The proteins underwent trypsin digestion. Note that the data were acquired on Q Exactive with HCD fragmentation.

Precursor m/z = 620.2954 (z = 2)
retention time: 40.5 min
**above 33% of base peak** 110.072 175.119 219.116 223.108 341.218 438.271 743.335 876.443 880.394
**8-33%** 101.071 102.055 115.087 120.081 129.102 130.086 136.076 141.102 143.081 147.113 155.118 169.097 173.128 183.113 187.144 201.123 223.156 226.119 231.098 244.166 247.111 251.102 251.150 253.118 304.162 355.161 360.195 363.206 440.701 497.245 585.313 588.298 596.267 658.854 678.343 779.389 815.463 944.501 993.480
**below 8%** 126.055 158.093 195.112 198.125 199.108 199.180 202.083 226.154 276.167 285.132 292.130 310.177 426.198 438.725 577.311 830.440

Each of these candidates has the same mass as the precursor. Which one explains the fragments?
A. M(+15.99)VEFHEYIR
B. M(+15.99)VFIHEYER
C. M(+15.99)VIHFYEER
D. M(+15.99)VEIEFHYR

Final answer: C, M(+15.99)VIHFYEER. Matched b and y ions: 4 for A, 6 for B, 9 for C and 4 for D.

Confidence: 0.99
Peak labels:
102.06	immonium E
110.07	immonium H
120.08	immonium F
136.08	immonium Y
158.09	y1-NH3
175.12	y1
183.11	b2-CH4SO
219.12	a2
247.11	b2
304.16	y2
360.20	b3
440.70	y6++
588.30	p-CH4SO++
596.27	y4
743.34	y5
880.39	y6
993.48	y7